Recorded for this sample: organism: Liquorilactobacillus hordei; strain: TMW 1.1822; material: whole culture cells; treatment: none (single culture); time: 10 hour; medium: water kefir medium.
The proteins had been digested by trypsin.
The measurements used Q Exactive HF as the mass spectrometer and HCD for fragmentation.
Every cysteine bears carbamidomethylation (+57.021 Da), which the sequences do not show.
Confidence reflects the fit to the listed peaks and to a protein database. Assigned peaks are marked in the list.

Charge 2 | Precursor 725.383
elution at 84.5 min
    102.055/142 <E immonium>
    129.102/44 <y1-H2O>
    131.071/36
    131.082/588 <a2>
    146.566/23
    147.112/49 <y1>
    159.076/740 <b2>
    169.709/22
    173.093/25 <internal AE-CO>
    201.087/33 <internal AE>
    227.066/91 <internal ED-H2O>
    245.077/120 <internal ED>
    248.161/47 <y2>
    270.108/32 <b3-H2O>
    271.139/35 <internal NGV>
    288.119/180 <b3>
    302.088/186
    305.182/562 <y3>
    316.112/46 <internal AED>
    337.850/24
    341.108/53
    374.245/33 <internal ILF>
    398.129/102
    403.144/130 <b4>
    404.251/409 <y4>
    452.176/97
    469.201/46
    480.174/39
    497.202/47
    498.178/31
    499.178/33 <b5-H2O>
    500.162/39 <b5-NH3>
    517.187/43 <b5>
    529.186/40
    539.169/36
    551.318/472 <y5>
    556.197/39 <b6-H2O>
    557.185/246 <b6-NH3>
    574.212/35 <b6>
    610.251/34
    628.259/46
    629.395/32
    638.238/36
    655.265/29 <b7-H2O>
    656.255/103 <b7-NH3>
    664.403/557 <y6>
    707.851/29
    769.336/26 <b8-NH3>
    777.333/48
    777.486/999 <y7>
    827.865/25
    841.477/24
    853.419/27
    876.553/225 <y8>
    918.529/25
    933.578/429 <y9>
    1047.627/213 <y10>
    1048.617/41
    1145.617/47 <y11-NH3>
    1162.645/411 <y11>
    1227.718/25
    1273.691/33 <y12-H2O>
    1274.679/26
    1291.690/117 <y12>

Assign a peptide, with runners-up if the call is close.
{"SAEDNGVILFVGTK": 0.99}

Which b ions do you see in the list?
b2, b3, b4, b5 and b6.

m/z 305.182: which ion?
m/z 305.182 corresponds to y3, i.e. the last 3 residues (GTK), charge 1+.

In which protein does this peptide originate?
Small ribosomal subunit protein uS2 (rpsB, A0A3Q8CAP0, Liquorilactobacillus hordei), residues 60 to 73.

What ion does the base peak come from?
Peak at m/z 777.486, assigned y7: the last 7 residues (ILFVGTK), charge 1+.